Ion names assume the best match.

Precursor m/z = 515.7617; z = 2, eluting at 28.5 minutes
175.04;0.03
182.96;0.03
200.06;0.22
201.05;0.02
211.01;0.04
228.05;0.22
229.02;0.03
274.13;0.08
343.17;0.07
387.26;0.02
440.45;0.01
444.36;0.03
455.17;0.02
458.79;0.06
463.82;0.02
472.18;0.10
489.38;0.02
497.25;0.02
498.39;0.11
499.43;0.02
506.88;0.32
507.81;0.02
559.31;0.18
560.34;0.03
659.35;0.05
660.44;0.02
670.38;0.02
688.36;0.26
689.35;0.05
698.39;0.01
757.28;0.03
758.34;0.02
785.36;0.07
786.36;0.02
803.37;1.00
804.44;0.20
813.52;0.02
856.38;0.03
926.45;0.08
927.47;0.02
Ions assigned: y1 +R (175.04) | y2 +V (274.13) | y3 +I (387.26) | y4 +G (444.36) | y5 +N(+0.98) (559.31) | y6 +E (688.36) | y7 +D (803.37) | y8^2 +L (458.79) | b2 +NL (228.05) | b3 +D (343.17) | b4 +E (472.18) | b7 +N(+0.98)GI (757.28) | b8 +V (856.38) | y7-18 (785.36) | b2-17 (211.01) | b4-17 (455.17) | a2 (200.06) | precursor-18^2 (506.88) | y5 13C (560.34) | y6 13C (689.35) | y7 13C (804.44)
Potential peptides:
  NLDEN(+0.98)GIVR (confident)
Modifications: deamidation on N5 | Elemental formula: C42H71N13O17 | Calculated mass: 1029.5091 Da | Precursor error: -0.2 ppm | Intensity explained: 84% | Bond coverage: 8 of 8 | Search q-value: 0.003 | Precursor neutral mass: 1029.509 Da

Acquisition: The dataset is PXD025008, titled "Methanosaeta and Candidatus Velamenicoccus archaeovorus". Sample details: run type: fraction series; organism: Methanosaeta and Candidatus Velamenicoccus archaeovorus (enrichment culture); material: cells; medium: methanogenic medium with limonene as carbon source; extract: 10 000 S pellet (10kS cells); fraction: gel slice 01. Cleavage enzyme: trypsin. Fragmentation by CID; spectra measured on LTQ Orbitrap Velos. Fragment m/z values are accurate only to about 0.5.